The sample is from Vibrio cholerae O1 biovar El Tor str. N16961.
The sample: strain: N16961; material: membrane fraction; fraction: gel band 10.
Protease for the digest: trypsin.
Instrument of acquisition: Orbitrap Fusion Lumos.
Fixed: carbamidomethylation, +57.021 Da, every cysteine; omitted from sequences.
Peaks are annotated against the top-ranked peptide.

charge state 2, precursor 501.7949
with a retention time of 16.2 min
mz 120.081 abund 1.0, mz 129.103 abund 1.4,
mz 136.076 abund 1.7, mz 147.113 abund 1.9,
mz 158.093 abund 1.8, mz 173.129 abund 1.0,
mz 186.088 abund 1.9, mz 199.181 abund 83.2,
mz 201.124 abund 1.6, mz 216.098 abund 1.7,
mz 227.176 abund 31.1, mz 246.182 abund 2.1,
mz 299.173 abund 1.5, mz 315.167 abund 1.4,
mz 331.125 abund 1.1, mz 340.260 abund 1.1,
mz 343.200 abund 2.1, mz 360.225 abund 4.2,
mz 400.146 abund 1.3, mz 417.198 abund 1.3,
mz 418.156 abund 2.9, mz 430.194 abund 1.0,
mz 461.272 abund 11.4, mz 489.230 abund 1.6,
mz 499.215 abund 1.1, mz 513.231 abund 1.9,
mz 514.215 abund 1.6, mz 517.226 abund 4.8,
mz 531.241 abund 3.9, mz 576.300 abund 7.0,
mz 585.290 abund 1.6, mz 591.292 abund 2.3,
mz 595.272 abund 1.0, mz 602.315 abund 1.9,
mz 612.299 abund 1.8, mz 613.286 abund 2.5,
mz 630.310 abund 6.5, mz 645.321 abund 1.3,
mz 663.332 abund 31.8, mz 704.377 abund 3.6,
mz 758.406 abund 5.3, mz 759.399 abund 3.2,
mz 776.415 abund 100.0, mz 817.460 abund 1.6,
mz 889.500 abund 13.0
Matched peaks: 129.103 [y1-H2O]; 147.113 [y1]; 173.129 [internal-LS-CO]; 199.181 [a2]; 201.124 [internal-LS]; 216.098 [internal-TN]; 227.176 [b2]; 246.182 [y2]; 315.167 [internal-TNV]; 331.125 [internal-DTN]; 340.260 [b3]; 343.200 [y3-NH3]; 360.225 [y3]; 417.198 [internal-LSDT]; 418.156 [internal-SDTN]; 430.194 [internal-DTNV]; 461.272 [y4]; 576.300 [y5]; 645.321 [y6-H2O]; 663.332 [y6]; 758.406 [y7-H2O]; 776.415 [y7]; 889.500 [y8]
First choice: IILSDTNVK
Reliability: 0.99
Elemental formula: C44H79N11O15 | Share of listed intensity explained: 86% | From protein: Succinate--CoA ligase [ADP-forming] subunit beta (sucC, Q9KQB5) | Protein positions: 304-312 | Species: Vibrio cholerae | Residues whose order the peaks leave open: none